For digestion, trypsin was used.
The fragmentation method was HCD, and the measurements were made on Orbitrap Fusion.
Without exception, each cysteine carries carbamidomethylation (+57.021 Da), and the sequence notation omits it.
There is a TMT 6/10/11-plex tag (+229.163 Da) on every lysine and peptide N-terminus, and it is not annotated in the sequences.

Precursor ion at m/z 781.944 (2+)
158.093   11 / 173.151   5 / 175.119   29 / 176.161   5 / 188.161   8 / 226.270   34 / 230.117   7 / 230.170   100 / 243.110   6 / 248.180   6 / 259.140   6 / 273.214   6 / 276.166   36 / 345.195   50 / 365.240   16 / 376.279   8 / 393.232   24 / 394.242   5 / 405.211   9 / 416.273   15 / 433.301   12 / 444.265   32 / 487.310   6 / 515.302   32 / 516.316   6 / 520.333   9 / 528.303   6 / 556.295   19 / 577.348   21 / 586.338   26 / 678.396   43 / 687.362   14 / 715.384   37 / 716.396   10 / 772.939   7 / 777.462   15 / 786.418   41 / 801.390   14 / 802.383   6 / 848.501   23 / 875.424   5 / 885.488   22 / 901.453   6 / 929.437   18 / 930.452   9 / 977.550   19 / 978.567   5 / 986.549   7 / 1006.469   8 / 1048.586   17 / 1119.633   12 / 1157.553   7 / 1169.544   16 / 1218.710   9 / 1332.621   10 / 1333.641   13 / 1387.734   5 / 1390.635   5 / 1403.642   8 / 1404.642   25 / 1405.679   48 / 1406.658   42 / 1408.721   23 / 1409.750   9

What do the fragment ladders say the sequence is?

The 2+ precursor at m/z 781.944 corresponds to a neutral mass of 1561.873 Da.

Series: y; read from: C-terminus; start: water plus a proton (19.018):
y1 376.279: +357.261 = K(+229.16)
y2 433.301: +57.022 = G
y3 520.333: +87.032 = S
y4 577.348: +57.015 = G
y5 678.396: +101.048 = T
y6 777.462: +99.066 = V
y7 848.501: +71.039 = A
y8 977.550: +129.049 = E
y9 1048.586: +71.036 = A
y10 1119.633: +71.047 = A
y11 1218.710: +99.077 = V
The last y ion falls 344.17 short of MH+, which corresponds to D with the terminal +229.16

b-ion ladder, read starting at the N-terminus, from a single proton (1.007):
b1 345.195: +344.188 = D with the terminal +229.16
b2 444.265: +99.070 = V
b3 515.302: +71.037 = A
b4 586.338: +71.036 = A
b5 715.384: +129.046 = E
b6 786.418: +71.034 = A
b7 885.488: +99.070 = V
b8 986.549: +101.061 = T

Answer: the peptide is DVAAEAVTGSGK, with calculated mass 1561.872 Da.

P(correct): 99%
Identified fragments:
ion	m/z
intact tag	230.170
b1	345.195
y5	678.396
b6	786.418
b5	715.384
b2	444.265
b3	515.302
b4	586.338
y7	848.501
b7	885.488
y4	577.348
y8	977.550
y9	1048.586
y6	777.462
a2	416.273
y2	433.301
y10	1119.633
y11	1218.710
y3	520.333
y1	376.279
p-H2O^2	772.939
b8	986.549
a3	487.310